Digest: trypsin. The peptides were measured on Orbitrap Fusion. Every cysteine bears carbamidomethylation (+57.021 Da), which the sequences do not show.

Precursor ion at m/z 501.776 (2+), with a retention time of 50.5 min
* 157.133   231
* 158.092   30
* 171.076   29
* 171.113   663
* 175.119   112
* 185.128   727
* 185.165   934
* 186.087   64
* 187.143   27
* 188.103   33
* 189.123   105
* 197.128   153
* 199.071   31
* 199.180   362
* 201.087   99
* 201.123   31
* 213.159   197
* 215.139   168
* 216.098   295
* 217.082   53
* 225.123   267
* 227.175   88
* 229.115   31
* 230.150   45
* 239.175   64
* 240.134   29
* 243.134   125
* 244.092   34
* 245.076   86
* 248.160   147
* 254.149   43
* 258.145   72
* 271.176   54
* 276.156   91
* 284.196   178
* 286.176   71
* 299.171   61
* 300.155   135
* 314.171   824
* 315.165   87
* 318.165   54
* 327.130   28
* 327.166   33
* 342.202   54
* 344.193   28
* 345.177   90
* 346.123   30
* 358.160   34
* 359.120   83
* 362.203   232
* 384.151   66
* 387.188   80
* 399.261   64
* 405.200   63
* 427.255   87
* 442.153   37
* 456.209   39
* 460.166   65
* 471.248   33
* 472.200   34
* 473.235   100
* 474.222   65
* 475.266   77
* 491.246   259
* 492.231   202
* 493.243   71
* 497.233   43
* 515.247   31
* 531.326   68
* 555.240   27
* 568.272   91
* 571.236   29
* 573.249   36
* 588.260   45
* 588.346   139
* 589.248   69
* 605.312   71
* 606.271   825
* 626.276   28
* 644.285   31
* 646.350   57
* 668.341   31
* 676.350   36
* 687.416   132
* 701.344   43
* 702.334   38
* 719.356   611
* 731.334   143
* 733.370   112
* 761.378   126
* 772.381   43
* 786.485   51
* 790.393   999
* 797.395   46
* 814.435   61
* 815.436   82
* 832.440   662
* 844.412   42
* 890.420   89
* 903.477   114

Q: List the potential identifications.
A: VIGGALSEEK
Conf.: near certain
Could also be: n/a

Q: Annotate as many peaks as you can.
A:
m/z 185.17: a2+
m/z 186.09: internal-GGA
m/z 213.16: b2+
m/z 258.15: y2-H2O+
m/z 276.16: y2+
m/z 299.17: internal-IGGA
m/z 346.12: internal-SEE
m/z 387.19: y3-H2O+
m/z 405.20: y3+
m/z 474.22: y4-H2O+
m/z 492.23: y4+
m/z 605.31: y5+
m/z 676.35: y6+
m/z 733.37: y7+
m/z 772.38: y8-H2O+
m/z 790.39: y8+
m/z 903.48: y9+
Looks chimeric with: AVLIDENTK/2 at m/z 501.77, with b2+ 171.11, y2+ 248.16, b3+ 284.20, y3+ 362.20, y4+ 491.25, y5+ 606.27, y6+ 719.36, y7+ 832.44